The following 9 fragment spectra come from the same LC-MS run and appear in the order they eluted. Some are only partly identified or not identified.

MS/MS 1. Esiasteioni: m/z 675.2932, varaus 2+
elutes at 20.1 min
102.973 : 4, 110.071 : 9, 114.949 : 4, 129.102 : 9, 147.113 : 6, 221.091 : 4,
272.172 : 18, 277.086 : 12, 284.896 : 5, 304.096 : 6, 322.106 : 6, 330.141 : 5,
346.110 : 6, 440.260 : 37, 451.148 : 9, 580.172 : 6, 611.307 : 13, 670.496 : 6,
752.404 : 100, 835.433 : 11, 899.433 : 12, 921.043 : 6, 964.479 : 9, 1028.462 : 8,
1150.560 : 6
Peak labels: 272.17 y2, 440.26 y4, 752.40 y7, 899.43 y8, 322.11 b3, 451.15 b4, 964.48 y9-CH4SO, 304.10 b3-H2O, 580.17 b5-H2O, 277.09 int(M[Oxidation]E)
Candidate sequences:
1. SSM[Oxidation]EM[Oxidation]PSQPAPR, fairly high, 90%
Chemical formula: C53H88N16O21S2 | Intensity explained: 68% | Taxon: Homo sapiens

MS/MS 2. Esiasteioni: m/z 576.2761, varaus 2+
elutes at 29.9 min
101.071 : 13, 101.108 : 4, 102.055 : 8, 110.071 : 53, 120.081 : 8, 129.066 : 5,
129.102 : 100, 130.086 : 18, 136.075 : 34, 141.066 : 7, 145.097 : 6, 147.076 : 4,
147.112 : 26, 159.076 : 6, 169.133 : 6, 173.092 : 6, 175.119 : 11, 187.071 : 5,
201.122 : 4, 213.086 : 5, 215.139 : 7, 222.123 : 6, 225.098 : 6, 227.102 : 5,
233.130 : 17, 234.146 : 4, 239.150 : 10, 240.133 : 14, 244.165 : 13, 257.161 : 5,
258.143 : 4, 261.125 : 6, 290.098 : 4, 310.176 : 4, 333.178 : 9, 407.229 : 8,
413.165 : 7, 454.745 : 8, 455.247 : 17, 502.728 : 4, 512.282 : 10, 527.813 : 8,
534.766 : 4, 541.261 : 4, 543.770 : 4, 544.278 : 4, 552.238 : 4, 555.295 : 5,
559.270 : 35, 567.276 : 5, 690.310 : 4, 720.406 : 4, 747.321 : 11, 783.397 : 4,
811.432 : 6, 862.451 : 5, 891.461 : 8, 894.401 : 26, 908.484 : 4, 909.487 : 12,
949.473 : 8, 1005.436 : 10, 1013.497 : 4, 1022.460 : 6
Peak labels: no ion series assigned
Candidate sequences: unknown

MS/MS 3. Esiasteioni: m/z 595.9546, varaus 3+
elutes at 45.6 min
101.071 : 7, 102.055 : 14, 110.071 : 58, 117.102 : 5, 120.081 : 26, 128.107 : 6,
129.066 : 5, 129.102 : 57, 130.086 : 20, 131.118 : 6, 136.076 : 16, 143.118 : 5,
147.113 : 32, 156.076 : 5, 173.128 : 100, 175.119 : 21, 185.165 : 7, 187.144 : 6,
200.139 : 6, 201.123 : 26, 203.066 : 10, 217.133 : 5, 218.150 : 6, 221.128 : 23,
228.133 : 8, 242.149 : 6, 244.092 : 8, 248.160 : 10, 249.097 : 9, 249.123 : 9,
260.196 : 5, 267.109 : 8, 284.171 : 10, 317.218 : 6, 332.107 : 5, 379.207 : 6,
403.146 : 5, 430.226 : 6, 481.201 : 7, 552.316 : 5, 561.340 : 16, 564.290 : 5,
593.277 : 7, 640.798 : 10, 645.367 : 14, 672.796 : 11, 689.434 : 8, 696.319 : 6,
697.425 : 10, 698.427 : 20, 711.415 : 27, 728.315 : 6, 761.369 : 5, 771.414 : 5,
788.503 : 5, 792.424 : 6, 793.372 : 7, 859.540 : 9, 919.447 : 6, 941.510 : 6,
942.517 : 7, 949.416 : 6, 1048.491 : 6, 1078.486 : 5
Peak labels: 147.11 y1, 284.17 y2, 1078.49 y8, 672.80 y10²⁺, 793.37 y12²⁺, 201.12 b2, 129.10 y1-H2O, 130.09 y1-NH3, 640.80 y10-CH4SO²⁺, 728.32 y11-NH3²⁺, 761.37 y12-CH4SO²⁺, 173.13 a2, 379.21 int(IQH), 101.07 imm Q, 102.06 imm E, 110.07 imm H, 120.08 imm F
Candidate sequences:
1. SIIQHEEEFEM[Oxidation]LHK, fairly high, 90%
Chemical formula: C78H120N20O26S | Intensity explained: 50% | Taxon: Homo sapiens

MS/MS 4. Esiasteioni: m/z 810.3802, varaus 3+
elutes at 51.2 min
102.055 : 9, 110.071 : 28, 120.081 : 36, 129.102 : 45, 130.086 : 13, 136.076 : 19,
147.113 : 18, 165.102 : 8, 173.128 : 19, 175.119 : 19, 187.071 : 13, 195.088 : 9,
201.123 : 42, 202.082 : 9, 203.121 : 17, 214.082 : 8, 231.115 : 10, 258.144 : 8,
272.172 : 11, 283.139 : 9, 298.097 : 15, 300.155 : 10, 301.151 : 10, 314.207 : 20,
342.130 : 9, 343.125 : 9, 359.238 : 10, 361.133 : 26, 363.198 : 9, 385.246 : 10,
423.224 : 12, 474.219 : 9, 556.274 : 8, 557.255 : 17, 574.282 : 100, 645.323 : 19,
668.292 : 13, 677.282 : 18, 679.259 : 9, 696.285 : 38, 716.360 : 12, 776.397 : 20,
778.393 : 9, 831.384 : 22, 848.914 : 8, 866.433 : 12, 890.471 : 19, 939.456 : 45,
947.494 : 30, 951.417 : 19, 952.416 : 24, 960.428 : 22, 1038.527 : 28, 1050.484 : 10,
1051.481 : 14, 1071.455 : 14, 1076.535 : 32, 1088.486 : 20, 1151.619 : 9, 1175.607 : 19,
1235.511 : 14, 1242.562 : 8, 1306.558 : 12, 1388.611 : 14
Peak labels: no ion series assigned
Candidate sequences: unassigned

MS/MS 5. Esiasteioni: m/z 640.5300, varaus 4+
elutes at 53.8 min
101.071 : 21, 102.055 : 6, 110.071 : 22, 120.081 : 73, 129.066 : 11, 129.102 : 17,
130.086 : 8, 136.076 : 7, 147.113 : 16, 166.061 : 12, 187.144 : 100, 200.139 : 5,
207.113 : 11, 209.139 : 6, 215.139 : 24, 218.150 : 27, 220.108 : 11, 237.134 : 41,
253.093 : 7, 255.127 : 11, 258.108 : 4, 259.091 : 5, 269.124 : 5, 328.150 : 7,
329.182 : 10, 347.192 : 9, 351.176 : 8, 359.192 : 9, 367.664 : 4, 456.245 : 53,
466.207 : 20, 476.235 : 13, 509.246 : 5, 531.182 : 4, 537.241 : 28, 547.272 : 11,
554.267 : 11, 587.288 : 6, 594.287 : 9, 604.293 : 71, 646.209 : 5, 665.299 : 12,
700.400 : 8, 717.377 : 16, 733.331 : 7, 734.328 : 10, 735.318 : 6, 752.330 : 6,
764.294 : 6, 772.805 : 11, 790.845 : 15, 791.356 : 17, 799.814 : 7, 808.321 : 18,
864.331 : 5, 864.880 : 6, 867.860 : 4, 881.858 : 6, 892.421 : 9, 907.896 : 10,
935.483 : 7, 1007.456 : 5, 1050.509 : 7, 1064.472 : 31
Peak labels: no ion series assigned
Candidate sequences: unknown

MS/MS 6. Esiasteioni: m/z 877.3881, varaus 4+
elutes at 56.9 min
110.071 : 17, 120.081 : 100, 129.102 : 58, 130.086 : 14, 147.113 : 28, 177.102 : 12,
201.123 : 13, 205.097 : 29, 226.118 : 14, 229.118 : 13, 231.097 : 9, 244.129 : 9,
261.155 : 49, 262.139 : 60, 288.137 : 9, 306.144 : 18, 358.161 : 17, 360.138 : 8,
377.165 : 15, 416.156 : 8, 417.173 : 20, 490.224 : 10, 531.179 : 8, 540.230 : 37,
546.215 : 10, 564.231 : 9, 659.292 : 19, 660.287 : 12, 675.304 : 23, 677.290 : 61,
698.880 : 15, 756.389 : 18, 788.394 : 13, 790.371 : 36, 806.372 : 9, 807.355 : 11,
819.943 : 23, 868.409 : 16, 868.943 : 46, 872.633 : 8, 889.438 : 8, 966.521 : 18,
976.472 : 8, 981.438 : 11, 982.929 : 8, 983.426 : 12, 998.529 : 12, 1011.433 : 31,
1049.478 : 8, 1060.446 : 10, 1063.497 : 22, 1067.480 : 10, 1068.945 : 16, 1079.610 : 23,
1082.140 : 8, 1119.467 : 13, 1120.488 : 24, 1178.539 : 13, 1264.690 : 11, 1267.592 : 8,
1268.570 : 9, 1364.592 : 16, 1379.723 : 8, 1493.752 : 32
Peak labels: no ion series assigned
Candidate sequences: unassigned

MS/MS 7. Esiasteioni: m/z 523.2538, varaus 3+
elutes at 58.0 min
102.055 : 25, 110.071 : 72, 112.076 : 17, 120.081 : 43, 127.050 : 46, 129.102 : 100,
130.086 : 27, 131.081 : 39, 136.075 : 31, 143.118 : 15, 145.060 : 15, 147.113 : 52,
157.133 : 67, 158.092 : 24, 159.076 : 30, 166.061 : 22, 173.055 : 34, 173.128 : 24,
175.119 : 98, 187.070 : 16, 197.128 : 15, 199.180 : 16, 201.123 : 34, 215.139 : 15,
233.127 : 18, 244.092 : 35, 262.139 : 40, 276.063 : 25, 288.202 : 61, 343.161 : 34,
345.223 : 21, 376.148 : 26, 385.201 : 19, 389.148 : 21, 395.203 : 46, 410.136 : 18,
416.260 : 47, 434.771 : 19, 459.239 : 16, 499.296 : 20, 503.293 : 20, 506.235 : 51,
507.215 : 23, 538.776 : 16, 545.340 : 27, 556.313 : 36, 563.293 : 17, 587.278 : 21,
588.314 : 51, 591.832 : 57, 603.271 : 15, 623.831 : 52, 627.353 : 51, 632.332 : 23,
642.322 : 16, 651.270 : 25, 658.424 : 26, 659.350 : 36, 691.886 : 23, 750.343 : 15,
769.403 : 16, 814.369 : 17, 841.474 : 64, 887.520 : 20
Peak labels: no ion series assigned
Candidate sequences: no confident match

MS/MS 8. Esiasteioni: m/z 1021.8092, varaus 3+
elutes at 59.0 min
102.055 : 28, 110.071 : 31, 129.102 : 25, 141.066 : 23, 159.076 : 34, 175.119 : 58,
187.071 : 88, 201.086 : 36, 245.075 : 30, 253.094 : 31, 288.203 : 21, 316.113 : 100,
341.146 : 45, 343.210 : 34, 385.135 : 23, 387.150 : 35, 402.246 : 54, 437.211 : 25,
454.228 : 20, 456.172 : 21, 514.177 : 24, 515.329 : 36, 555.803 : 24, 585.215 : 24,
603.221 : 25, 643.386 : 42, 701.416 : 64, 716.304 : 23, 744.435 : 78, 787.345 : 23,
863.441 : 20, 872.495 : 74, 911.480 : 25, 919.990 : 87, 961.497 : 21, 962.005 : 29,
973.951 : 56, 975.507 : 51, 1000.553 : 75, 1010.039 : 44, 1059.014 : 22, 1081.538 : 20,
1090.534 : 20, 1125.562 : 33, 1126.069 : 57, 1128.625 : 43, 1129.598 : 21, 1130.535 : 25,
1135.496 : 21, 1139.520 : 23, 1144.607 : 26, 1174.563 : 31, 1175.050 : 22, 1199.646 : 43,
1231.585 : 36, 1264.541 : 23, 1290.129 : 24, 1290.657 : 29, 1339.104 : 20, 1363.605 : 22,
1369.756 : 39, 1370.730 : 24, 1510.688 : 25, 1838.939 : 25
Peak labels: no ion series assigned
Candidate sequences: none found

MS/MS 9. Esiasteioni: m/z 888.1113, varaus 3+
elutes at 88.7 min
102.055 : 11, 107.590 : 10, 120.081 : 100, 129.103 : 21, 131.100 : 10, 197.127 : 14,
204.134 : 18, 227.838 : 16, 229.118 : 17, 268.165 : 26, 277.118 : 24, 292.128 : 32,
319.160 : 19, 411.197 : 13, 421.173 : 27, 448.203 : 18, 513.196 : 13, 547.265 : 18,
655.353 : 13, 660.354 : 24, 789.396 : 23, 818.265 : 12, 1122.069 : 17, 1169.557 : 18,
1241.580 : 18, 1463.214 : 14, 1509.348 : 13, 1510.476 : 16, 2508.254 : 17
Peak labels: no ion series assigned
Candidate sequences: no reliable match

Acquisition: organism=Homo sapiens. Sample details: strain: VCaP; material: prostate cancer cell line. Enzymatic digestion was performed using trypsin. Spectra were acquired by HCD fragmentation; the instrument was Q Exactive Plus.